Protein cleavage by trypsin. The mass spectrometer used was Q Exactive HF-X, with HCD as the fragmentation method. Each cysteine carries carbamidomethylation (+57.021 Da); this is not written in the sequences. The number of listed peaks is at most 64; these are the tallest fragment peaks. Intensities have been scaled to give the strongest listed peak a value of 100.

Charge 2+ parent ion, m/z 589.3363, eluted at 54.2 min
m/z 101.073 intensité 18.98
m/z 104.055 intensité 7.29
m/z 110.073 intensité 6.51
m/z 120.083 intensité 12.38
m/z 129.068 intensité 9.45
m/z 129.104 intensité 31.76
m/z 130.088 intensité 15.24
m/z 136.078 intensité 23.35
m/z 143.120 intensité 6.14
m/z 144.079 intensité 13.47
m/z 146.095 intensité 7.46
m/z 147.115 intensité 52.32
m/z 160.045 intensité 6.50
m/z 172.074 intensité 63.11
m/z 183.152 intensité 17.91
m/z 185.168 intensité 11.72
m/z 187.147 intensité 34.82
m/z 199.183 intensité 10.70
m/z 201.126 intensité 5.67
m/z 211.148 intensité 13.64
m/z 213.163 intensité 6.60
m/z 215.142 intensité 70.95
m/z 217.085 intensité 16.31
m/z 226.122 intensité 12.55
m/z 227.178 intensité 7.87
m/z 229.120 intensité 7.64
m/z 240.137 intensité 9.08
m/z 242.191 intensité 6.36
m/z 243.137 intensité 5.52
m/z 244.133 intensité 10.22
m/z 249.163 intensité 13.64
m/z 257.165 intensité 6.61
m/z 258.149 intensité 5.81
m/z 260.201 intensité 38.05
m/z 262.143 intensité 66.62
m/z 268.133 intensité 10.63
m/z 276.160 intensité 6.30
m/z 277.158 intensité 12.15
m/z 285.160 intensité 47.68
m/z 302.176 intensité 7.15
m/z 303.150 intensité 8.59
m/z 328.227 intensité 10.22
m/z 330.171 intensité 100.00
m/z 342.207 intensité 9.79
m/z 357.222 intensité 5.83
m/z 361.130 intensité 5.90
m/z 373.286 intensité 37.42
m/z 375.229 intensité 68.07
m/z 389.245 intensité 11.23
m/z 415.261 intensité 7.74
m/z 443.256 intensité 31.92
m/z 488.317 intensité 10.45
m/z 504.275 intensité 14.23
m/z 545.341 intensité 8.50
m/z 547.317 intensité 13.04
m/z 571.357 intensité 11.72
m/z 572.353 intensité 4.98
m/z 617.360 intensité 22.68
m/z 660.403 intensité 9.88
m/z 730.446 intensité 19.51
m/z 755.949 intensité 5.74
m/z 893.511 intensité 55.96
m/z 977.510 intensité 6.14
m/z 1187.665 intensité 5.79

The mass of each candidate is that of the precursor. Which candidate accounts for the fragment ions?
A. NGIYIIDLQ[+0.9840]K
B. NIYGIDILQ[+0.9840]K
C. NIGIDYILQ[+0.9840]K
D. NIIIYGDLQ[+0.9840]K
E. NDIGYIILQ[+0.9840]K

A: NGIYIIDLQ[+0.9840]K.

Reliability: high
Peak assignments:
147.12	y1
276.16	y2
389.25	y3
504.28	y4
617.36	y5
730.45	y6
893.51	y7
172.07	b2
285.16	b3
129.10	y1-H2O
130.09	y1-NH3
258.15	y2-H2O
268.13	b3-NH3
144.08	a2
257.17	a3
342.21	IID internal
136.08	immonium Y